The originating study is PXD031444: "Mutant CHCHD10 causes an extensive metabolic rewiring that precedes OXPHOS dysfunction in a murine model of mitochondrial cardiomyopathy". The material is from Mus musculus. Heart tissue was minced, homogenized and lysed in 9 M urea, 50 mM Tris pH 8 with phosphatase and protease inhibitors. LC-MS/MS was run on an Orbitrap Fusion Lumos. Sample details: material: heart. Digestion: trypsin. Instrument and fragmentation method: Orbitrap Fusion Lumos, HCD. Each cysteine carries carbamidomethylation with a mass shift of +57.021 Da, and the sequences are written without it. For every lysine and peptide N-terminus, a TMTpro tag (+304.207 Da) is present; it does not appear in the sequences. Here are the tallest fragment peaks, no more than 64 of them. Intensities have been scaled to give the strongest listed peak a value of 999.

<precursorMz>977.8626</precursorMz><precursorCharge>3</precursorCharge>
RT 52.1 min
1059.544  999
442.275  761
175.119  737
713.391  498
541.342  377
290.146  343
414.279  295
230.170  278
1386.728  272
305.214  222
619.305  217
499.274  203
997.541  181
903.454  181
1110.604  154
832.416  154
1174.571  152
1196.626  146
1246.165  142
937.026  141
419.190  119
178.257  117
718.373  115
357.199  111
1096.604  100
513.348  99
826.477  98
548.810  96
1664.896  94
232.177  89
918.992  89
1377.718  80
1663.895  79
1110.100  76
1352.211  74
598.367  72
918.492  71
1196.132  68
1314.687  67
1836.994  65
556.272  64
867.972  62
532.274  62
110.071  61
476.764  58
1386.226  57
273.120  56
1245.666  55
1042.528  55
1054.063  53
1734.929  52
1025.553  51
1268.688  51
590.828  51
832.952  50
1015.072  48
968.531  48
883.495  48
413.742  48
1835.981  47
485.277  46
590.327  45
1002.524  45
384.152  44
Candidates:
* HVGDLGNVTAGKDGVANVSIEDR (99%)
Monoisotopic mass: 2930.5707 Da; Mass error: -1.6 ppm; Matched intensity: 84%; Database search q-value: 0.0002; From protein: Superoxide dismutase [Cu-Zn] (Sod1, P08228); Order taken from the database: G11-K12
Fragment assignments:
- 175.119: y1
- 290.146: y2
- 419.190: y3
- 532.274: y4
- 619.305: y5
- 718.373: y6
- 832.416: y7
- 903.454: y8
- 1002.524: y9
- 1059.544: y10
- 1174.571: y11
- 1663.895: y13
- 1734.929: y14
- 867.972: y14++
- 1835.981: y15
- 918.492: y15++
- 1110.100: y19++
- 1196.132: y21++
- 1245.666: y22++
- 442.275: b1
- 541.342: b2
- 598.367: b3
- 713.391: b4
- 357.199: b4++
- 826.477: b5
- 413.742: b5++
- 883.495: b6
- 997.541: b7
- 499.274: b7++
- 1096.604: b8
- 548.810: b8++
- 1268.688: b10
- 937.026: b13++
- 1015.072: b15++
- 273.120: y2-NH3
- 590.327: b9-H2O++
- 414.279: a1
- 513.348: a2
- 110.071: immonium H
- 305.214: cleaved tag
- 590.828: b9-H2O++ 13C
- 918.992: y15++ 13C
- 1110.604: y19++ 13C
- 1196.626: y21++ 13C
- 1246.165: y22++ 13C
- 1664.896: y13 13C
- 1836.994: y15 13C